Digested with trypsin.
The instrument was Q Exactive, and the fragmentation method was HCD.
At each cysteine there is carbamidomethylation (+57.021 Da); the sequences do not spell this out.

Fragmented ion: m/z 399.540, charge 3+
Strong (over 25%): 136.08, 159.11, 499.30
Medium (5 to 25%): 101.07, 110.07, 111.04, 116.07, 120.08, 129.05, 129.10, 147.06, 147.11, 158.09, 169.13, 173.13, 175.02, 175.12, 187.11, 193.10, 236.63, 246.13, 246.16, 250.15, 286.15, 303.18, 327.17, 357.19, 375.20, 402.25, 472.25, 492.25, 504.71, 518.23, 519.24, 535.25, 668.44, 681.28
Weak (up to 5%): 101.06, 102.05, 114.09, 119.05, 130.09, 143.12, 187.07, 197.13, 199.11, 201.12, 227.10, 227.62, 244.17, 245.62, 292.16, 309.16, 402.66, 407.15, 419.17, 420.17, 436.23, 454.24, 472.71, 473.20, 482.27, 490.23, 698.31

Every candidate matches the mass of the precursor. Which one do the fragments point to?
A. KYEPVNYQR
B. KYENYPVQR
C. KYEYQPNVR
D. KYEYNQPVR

Candidate B: KYENYPVQR. b and y ions that find a matching peak: 3 for A, 8 for B, 2 for C and 5 for D.

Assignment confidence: firm
Annotated peaks:
175.12 → y1
303.18 → y2
402.25 → y3
499.30 → y4
250.15 → y4²⁺
292.16 → b2
535.25 → b4
698.31 → b5
158.09 → y1-NH3
286.15 → y2-NH3
482.27 → y4-NH3
518.23 → b4-NH3
681.28 → b5-NH3
169.13 → internal-PV-CO
197.13 → internal-PV
407.15 → internal-YEN
101.07 → immonium Q
102.05 → immonium E
136.08 → immonium Y